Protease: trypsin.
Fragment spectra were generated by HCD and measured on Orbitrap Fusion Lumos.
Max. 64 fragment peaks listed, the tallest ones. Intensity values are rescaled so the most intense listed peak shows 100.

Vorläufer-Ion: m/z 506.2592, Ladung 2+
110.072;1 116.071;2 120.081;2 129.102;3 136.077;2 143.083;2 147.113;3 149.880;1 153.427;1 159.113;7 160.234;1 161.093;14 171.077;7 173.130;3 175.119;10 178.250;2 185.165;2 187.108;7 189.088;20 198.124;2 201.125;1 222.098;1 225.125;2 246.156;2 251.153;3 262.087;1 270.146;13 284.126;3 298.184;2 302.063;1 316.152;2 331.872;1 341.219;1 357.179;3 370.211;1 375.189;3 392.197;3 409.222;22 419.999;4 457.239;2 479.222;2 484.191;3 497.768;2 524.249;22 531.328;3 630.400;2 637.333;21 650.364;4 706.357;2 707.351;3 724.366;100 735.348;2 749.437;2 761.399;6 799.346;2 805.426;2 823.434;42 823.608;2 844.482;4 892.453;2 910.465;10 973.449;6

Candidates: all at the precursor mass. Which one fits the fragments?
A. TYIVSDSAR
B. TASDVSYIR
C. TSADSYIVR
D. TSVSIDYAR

TSVSIDYAR (D).

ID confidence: 99%
Assigned peaks: 175.119 [y1] | 246.156 [y2] | 409.222 [y3] | 524.249 [y4] | 637.333 [y5] | 724.366 [y6] | 823.434 [y7] | 910.465 [y8] | 189.088 [b2] | 375.189 [b4] | 392.197 [y3-NH3] | 706.357 [y6-H2O] | 805.426 [y7-H2O] | 892.453 [y8-H2O] | 171.077 [b2-H2O] | 270.146 [b3-H2O] | 357.179 [b4-H2O] | 161.093 [a2] | 159.113 [internal SV-CO] | 173.130 [internal SI-CO] | 187.108 [internal SV] | 201.125 [internal SI] | 316.152 [internal SID] | 136.077 [imm Y]